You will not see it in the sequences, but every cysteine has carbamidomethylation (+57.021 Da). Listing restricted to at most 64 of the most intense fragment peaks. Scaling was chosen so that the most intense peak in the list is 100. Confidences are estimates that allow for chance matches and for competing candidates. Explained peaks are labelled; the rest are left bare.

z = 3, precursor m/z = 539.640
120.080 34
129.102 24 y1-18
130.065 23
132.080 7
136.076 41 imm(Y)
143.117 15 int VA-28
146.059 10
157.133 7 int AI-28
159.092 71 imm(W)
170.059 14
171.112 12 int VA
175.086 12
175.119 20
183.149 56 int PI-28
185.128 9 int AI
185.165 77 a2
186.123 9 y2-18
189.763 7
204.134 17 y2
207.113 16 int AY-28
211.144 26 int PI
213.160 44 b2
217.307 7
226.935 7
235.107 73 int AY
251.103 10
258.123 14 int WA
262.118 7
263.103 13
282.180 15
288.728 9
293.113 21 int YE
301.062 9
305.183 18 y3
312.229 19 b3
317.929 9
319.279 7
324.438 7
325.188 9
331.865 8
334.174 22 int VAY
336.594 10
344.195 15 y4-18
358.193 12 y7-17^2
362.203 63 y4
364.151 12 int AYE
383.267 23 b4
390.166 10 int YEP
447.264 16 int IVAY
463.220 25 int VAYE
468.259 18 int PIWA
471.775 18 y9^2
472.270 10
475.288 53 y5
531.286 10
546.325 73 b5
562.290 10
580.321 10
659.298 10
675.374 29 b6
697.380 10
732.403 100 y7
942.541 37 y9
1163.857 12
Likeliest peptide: VIVAYEPIWAIGTGK
Reliability: 99%
Molecular formula: C78H121N17O20 | Monoisotopic mass: 1615.8974 Da | Matched intensity: 77% | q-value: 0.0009 | From protein: Triosephosphate isomerase (tpiA, E6MEK9) | Neutral mass: 1615.898 Da | Residues the ladder does not order: V1-I2, P7-I8, W9-A10, G14-K15

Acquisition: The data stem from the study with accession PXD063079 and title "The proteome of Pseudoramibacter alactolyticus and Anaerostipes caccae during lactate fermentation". Species in the dataset: Anaerostipes caccae and Pseudoramibacter alactolyticus. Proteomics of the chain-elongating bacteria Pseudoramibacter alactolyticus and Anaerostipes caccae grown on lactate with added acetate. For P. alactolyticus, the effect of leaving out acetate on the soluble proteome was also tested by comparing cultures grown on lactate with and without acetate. The sample: material: cells; time: mid-exponential phase. Protease used: trypsin. Instrument: Q Exactive; fragmentation: HCD.